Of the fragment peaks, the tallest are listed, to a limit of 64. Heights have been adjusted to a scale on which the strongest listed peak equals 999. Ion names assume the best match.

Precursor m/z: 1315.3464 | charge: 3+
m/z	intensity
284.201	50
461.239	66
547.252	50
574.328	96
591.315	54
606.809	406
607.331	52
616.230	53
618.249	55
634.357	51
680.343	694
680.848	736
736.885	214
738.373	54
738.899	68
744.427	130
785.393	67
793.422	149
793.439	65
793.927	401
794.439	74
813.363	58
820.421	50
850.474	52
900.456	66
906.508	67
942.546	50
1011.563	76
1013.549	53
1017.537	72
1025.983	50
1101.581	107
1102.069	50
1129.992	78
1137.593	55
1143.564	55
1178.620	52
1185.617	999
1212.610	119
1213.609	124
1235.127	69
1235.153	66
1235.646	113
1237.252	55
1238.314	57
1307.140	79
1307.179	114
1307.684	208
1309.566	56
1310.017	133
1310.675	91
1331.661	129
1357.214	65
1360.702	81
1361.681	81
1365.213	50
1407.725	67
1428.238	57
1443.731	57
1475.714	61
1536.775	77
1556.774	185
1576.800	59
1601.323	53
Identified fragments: y(10) (1212.61), y(10)++ (606.81), y(11)++ (680.34), y(12)++ (736.89), y(13)++ (793.42), y(15)++ (906.51), y(17)++ (1017.54), y(19)++ (1101.58), y(21)++ (1185.62), y(22)++ (1235.15), y(24)++ (1307.18), b(4) (461.24), b(5) (574.33), b(7) (744.43), b(12) (1331.66), b(14) (1475.71), y(6)-NH3 (813.36), b(15)-H2O (1556.77), y(11)++ isotope (680.85), y(10) isotope (1213.61), y(22)++ isotope (1235.65), y(24)++ isotope (1307.68)
Sequence: FVDVLGLEEESLGSVPAPAC(+47.98)ALLLLFPLTAQHENFR (40%)
Precursor neutral mass: 3943.017 Da

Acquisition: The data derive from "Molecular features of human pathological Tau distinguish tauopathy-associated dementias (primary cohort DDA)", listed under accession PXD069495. Organism(s): Homo sapiens. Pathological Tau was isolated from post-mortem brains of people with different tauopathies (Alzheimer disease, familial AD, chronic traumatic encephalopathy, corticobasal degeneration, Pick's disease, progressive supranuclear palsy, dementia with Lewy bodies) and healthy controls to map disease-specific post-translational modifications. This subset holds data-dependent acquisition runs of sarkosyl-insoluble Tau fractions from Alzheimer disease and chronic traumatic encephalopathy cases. Sample conditions: material: cerebral cortex; clinical group: Alzheimer disease; extract: sarkosyl-insoluble fraction. The enzyme used for digestion was trypsin. Source instrument: timsTOF Pro.